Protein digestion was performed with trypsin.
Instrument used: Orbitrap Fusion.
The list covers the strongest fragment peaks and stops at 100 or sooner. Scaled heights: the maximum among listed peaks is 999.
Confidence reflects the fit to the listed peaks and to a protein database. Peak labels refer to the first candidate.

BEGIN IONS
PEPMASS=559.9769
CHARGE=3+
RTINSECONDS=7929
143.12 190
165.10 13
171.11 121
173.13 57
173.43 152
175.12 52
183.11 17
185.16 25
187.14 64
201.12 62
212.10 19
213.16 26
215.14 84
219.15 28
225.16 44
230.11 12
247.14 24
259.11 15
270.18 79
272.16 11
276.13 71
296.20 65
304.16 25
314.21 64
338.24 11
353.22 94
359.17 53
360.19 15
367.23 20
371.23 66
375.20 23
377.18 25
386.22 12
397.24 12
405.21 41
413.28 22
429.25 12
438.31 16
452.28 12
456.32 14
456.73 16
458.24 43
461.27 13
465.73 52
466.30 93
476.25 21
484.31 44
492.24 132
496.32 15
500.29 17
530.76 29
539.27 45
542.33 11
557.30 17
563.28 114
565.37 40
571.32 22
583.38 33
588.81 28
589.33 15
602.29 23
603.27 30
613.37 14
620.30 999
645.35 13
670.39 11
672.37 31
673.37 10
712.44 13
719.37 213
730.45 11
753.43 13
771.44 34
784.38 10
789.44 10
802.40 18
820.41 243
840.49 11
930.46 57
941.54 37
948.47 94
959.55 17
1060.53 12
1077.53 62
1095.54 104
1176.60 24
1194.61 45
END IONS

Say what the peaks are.
y1 +R: 175.12
y2 +E: 304.16
y3 +T: 405.21
y4 +S: 492.24
y5 +A: 563.28
y6 +G: 620.30
y7 +V: 719.37
y7++: 360.19
y8 +T: 820.41
y9 +Q: 948.47
y10 +F: 1095.54
y11 +V: 1194.61
b2 +GL: 171.11
b3 +V: 270.18
b4 +T: 371.23
b5 +I: 484.31
b6 +V: 583.38
b7 +F: 730.45
b9 +QT: 959.55
y6-H2O: 602.29
y6-NH3: 603.27
y8-H2O: 802.40
y9-H2O: 930.46
y9-H2O++: 465.73
y10-H2O: 1077.53
y10-H2O++: 539.27
y11-H2O: 1176.60
y11-H2O++: 588.81
b4-H2O: 353.22
b5-H2O: 466.30
b6-H2O: 565.37
b7-H2O: 712.44
b9-H2O: 941.54
a2: 143.12
a5: 456.32
int. VT-CO: 173.13
int. VT-H2O: 183.11
int. LV-CO: 185.16
int. TI-CO: 187.14
int. VT: 201.12
int. QT-H2O: 212.10
int. LV: 213.16
int. TI: 215.14
int. VF-CO: 219.15
int. QT: 230.11
int. VF: 247.14
int. FQ: 276.13
int. LVT-H2O: 296.20
int. LVT: 314.21
int. FQT-H2O: 359.17
int. VFQ: 375.20
int. FQT: 377.18
int. VTIV: 413.28
int. TIVF: 461.27
int. VFQT: 476.25

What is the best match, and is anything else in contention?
{"GLVTIVFQTVGASTER": 0.99}

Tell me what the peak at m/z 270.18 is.
The annotation at m/z 270.18 is b3, which stands for the first 3 residues (GLV), charge 1+.